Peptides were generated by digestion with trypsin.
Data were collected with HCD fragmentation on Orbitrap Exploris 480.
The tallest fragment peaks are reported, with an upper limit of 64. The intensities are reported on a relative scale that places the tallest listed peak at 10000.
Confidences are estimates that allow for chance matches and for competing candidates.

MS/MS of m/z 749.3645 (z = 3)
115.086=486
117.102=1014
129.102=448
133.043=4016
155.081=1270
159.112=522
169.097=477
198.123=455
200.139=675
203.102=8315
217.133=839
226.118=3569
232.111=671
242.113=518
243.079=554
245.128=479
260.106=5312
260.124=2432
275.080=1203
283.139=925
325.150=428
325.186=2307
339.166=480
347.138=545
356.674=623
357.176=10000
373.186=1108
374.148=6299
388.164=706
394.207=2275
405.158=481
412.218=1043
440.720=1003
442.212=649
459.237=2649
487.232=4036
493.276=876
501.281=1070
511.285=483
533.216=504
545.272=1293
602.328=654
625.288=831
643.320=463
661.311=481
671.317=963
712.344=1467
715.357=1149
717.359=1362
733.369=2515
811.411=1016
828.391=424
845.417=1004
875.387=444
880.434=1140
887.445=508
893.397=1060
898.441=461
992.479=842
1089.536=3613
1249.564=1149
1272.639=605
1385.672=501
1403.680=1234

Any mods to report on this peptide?
Yes, as follows: carbamidomethylation on C2 and carbamidomethylation on C10.

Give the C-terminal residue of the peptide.
S, that is, serine.

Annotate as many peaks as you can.
203.102 (y2 +PS); 260.124 (y3 +G); 357.176 (y4 +P); 717.359 (y7 +KTM); 845.417 (y8 +Q); 992.479 (y9 +F); 1089.536 (y10 +P); 545.272 (y10++); 1249.564 (y11 +C[Carbamidomethyl]); 625.288 (y11++); 880.434 (y16++); 260.106 (b2 +VC[Carbamidomethyl]); 374.148 (b3 +N); 487.232 (b4 +I); 712.344 (b6 +PQ); 811.411 (b7 +V); 898.441 (b8 +S); 242.113 (y3-H2O); 339.166 (y4-H2O); 828.391 (y8-NH3); 232.111 (a2); 459.237 (a4); 155.081 (int PG); 198.123 (int PQ-CO); 217.133 (int PF-CO); 226.118 (int PQ); 245.128 (int PF); 275.080 (int C[Carbamidomethyl]N); 325.186 (int NIP); 347.138 (int SVC[Carbamidomethyl]); 373.186 (int PFQ); 388.164 (int C[Carbamidomethyl]NI); 405.158 (int C[Carbamidomethyl]PF); 412.218 (int PQVS); 501.281 (int PFQK); 511.285 (int PQVSV); 533.216 (int C[Carbamidomethyl]PFQ); 602.328 (int PFQKT); 671.317 (int PQVSVC[Carbamidomethyl]); 733.369 (int PFQKTM); 133.043 (imm C(cam))

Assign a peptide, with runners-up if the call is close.
VC[Carbamidomethyl]NIPQVSVC[Carbamidomethyl]PFQKTMPGPS - very strong

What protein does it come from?
Napin-1 (P01091, Brassica napus), residues 113 to 132; number of other genes with the same peptide: 12.

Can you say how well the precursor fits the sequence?
The expected m/z is 749.3637, making the error +1.0 ppm.

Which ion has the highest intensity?
The signal at m/z 357.176 corresponds to y4, namely the last 4 residues (PGPS), charge 1+.